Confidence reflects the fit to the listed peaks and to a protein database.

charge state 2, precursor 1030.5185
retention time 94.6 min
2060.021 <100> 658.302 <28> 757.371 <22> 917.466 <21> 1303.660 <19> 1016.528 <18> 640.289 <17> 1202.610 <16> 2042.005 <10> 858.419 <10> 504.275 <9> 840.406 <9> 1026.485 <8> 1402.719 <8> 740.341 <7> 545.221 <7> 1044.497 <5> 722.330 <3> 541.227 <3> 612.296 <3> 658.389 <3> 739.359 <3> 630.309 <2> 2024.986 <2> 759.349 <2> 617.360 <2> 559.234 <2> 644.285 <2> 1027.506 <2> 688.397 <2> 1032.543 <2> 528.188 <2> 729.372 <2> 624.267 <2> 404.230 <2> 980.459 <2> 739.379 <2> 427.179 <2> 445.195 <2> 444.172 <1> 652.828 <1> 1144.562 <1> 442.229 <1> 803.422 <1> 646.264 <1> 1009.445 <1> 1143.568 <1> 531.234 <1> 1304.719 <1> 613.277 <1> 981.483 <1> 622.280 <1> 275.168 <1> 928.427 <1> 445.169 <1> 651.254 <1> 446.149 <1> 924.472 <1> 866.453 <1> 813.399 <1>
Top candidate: VNDDTIVTWVNDALTQAGK
Assignment confidence: 0.99
Formula: C89H142N24O32 | Calculated monoisotopic mass: 2059.0222 Da | Mass error: +0.1 ppm | Share of listed intensity explained: 84% | Bonds covered: 13 of 18 | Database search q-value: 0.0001 | Neutral mass: 2059.022 Da
Matched peaks: 275.17 y3, 504.28 y5, 617.36 y6, 688.40 y7, 803.42 y8, 917.47 y9, 1016.53 y10, 1202.61 y11, 1303.66 y12, 1402.72 y13, 866.45 y16^2, 444.17 b4, 545.22 b5, 658.30 b6, 757.37 b7, 858.42 b8, 1044.50 b9, 1143.57 b10, 528.19 b5-NH3, 640.29 b6-H2O, 739.36 b7-H2O, 740.34 b7-NH3, 840.41 b8-H2O, 1026.49 b9-H2O, 630.31 a6, 729.37 a7, 2060.02 precursor, 445.20 internal DDTI, 446.15 internal NDDT, 1144.56 b10 isotope

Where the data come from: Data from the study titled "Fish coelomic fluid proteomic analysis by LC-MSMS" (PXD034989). Proteins were subjected to digestion with trypsin. The mass spectrometer was timsTOF Pro.